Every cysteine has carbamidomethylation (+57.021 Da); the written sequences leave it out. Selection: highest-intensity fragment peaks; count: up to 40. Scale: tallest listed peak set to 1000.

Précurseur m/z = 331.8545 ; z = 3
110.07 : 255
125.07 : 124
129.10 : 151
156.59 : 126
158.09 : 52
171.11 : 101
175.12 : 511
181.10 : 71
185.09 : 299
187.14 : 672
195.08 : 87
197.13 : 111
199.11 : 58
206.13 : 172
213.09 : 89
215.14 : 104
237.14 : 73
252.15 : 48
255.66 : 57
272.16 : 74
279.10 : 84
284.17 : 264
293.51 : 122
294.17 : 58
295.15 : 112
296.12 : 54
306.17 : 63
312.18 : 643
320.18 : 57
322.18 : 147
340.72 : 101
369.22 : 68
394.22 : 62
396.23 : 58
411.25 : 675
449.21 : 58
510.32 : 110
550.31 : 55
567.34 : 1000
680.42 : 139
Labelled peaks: 175.12: y1 +R, 312.18: y2 +H, 156.59: y2^2, 411.25: y3 +V, 206.13: y3^2, 510.32: y4 +V, 255.66: y4^2, 567.34: y5 +G, 284.17: y5^2, 680.42: y6 +L, 340.72: y6^2, 293.51: y8^3 +PT, 213.09: b2 +DP, 158.09: y1-NH3, 294.17: y2-H2O, 295.15: y2-NH3, 394.22: y3-NH3, 550.31: y5-NH3, 195.08: b2-H2O, 296.12: b3-H2O, 185.09: a2, 171.11: int(LG), 181.10: int(PT-H2O), 187.14: int(TL-CO), 197.13: int(TL-H2O), 199.11: int(PT), 215.14: int(TL), 237.14: int(VH), 272.16: int(TLG), 369.22: int(PTLG), 110.07: Imm-H
Best hit: DPTLGVVHR - 99%
PTMs: none | Chemical formula: C43H72N14O13 | Calculated mass: 992.5403 Da | Error: +1.3 ppm | Observed mass: 992.542 Da

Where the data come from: Derived from Homo sapiens. Digestion was done with trypsin. Fragment ions were generated by HCD.